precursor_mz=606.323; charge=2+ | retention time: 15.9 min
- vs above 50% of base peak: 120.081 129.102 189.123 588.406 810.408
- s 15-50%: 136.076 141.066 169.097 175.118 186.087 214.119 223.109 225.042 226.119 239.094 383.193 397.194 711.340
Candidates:
#1 GQNKPADVVNAV (strong, 85%)
Modified residues: none | Calculated monoisotopic mass: 1210.6306 Da | Bond coverage: 4 of 11 | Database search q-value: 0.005 | Protein match: Cell wall glucanase (Scw4), putative (AFUA_6G12380, Q4WLT6) | Location: 202-213 | Cleavage: one end was not made by the enzyme
Assigned peaks: 186.087 b2; 189.123 y2; 383.193 int(PADV); 397.194 b8-NH3^2; 711.340 b7; 810.408 b8

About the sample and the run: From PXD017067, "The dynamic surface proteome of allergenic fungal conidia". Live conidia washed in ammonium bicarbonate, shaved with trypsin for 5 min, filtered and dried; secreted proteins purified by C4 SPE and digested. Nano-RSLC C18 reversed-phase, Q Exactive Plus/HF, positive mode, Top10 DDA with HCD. The peptides result from digestion with trypsin.